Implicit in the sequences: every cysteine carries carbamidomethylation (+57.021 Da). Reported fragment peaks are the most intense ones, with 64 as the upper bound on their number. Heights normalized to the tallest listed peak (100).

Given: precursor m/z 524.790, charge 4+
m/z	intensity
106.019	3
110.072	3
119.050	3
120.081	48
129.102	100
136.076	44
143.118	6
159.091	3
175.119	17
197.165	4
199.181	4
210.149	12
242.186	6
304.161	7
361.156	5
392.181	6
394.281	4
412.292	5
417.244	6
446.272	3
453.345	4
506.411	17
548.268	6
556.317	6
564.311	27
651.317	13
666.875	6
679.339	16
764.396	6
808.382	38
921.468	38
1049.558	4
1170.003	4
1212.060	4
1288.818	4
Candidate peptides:
1. MKLDYILGLKIEDFLER | 99%
Mods: none; Chemical formula: C97H158N22O27S; Calculated monoisotopic mass: 2095.1387 Da; Share of listed intensity explained: 59%; Bond coverage: 10 of 16; Protein match: Small ribosomal subunit protein uS4 (RPS9, P46781); Protein positions: 92-108; Protein's organism: Homo sapiens; Residues whose order the peaks leave open: M1-Y5, L7-L9
Annotated peaks: 175.119 = y1; 304.161 = y2; 417.244 = y3; 564.311 = y4; 679.339 = y5; 808.382 = y6; 921.468 = y7; 1049.558 = y8; 666.875 = y11^2; 651.317 = b5; 764.396 = b6; 242.186 = int. KL; 392.181 = int. LDY; 412.292 = int. LGLK; 120.081 = Imm-F; 136.076 = Imm-Y

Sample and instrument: Sample origin: Homo sapiens. Sample conditions: material: primary fibroblasts; treatment: interleukin 1-beta; extract: cytoplasmic fraction; method: Q Exactive, data-dependent, label-free. Peptides were generated by digestion with trypsin. Acquired with HCD fragmentation.